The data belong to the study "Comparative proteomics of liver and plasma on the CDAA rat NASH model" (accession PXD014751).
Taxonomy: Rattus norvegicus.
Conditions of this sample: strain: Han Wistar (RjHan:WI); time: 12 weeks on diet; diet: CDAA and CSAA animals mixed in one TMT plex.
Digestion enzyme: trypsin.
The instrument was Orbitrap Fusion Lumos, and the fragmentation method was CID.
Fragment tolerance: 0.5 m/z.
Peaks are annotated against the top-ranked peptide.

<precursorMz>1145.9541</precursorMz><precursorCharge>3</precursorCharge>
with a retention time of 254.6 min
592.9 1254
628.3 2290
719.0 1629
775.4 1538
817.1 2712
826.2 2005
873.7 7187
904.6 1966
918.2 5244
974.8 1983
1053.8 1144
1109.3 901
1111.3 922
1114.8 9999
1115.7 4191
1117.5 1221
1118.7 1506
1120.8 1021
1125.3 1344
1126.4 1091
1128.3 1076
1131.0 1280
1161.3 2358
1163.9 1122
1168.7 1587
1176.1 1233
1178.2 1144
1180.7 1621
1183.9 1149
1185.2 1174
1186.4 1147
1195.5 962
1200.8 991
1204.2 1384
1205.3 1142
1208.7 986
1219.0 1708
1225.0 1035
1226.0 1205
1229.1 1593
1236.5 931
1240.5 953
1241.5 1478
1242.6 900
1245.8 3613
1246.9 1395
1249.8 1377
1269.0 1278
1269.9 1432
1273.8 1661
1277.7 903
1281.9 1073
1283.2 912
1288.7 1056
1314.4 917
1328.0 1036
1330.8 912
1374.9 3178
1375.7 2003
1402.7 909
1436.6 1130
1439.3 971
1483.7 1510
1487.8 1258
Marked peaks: no ion series assigned
Plausible peptides: not identified